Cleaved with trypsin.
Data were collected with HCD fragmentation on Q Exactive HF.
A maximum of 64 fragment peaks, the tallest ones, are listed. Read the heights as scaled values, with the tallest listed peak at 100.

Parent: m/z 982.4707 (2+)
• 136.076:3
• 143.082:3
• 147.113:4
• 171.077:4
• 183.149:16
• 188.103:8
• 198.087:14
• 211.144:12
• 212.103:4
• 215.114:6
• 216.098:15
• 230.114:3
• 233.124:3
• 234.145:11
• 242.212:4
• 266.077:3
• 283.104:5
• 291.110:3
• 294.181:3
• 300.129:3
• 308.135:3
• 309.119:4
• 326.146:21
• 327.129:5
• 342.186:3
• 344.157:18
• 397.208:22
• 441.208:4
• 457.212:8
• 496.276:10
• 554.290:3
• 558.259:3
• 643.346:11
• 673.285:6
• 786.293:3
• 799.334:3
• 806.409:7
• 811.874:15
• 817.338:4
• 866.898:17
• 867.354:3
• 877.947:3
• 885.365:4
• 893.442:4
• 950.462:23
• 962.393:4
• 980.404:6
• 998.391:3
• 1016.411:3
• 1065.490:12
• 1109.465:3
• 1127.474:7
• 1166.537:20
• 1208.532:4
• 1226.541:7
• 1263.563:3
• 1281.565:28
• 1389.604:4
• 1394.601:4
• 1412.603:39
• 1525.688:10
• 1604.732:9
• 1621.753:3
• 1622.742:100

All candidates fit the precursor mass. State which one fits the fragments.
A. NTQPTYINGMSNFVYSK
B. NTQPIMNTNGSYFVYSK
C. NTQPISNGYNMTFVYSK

B; NTQPIMNTNGSYFVYSK.

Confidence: 90%
Ion assignments: immonium Y = 136.076; y1 = 147.113; a2 = 188.103; b2-18 = 198.087; b2 = 216.098; y2 = 234.145; b3-18 = 326.146; b3-17 = 327.129; int PIM = 342.186; b3 = 344.157; y3 = 397.208; b4 = 441.208; y4 = 496.276; b5 = 554.290; y5 = 643.346; y6 = 806.409; y7 = 893.442; y8 = 950.462